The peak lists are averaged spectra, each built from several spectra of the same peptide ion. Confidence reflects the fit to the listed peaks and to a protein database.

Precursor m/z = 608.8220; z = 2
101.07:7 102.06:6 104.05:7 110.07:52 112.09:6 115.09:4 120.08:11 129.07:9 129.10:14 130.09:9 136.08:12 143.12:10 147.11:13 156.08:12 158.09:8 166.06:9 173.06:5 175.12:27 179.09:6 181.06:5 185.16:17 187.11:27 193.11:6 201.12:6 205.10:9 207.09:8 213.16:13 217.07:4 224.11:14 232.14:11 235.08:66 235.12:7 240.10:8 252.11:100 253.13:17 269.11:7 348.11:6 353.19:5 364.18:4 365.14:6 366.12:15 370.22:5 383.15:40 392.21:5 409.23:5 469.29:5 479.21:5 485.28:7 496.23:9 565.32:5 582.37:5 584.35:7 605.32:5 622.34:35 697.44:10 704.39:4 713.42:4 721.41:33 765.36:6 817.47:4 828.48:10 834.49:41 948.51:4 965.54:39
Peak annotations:
  156.08 y1 +H
  253.13 y2 +P
  565.32 y5 +GVR
  622.34 y6 +G
  721.41 y7 +V
  834.49 y8 +L
  965.54 y9 +M
  252.11 b2 +NH
  383.15 b3 +M
  496.23 b4 +L
  235.12 y2-H2O
  392.21 y3-NH3
  605.32 y6-NH3
  704.39 y7-NH3
  817.47 y8-NH3
  948.51 y9-NH3
  235.08 b2-NH3
  365.14 b3-H2O
  366.12 b3-NH3
  479.21 b4-NH3
  224.11 a2
  185.16 int. LV-CO
  213.16 int. LV
  269.11 int. HM
  370.22 int. GGVR
  104.05 Imm-M
  110.07 Imm-H
  112.09 Imm-R-NH3
Possible peptides:
1. NHMLVGGVRPH [99%]
Mods: none
Bond coverage: 7 of 10
Species: Escherichia coli
Residues whose order the peaks leave open: N1-H2, G7-R9

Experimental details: Origin (species): Escherichia coli. Ions fragmented via HCD.